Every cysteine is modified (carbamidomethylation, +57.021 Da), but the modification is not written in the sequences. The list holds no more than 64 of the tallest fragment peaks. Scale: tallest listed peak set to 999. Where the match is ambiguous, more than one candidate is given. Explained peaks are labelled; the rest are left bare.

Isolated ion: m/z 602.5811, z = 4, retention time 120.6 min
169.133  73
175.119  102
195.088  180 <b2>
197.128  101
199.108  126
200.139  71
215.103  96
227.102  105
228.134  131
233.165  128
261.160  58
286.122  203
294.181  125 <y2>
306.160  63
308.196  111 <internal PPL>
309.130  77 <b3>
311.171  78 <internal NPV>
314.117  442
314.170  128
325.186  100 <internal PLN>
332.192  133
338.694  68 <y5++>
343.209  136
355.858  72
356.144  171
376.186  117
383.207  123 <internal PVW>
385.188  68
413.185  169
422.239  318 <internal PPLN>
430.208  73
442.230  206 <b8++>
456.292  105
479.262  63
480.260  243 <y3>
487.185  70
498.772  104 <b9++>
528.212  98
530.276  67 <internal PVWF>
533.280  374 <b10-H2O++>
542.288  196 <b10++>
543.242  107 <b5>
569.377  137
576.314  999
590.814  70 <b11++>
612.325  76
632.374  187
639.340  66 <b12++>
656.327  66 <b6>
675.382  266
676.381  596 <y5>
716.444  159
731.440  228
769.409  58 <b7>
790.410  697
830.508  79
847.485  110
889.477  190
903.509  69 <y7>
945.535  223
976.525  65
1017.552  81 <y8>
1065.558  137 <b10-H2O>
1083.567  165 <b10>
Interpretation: GHNPHILNLSPPLNLNPVWFK (confident, 99%)
Monoisotopic mass: 2406.2961 Da
Intensity explained: 37%
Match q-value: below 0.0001
Stretches of unproven order: G1-H2, P4-H5, L15-N16, P17-V18, F20-K21
Probably co-isolated: FLDVVVSALSR (2+), giving 175.119 y1; 261.160 b2; 376.186 b3; 632.374 y6; 731.440 y7; 830.508 y8; 945.535 y9

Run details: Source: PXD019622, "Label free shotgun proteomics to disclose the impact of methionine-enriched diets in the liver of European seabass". Taxon: Dicentrarchus labrax. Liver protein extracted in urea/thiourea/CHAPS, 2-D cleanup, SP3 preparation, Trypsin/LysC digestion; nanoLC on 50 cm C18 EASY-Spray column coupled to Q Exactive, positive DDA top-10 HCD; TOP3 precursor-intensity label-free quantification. Recorded for this sample: material: liver; time: 85 days of feeding. Proteolysis: trypsin. Instrument used: Q Exactive.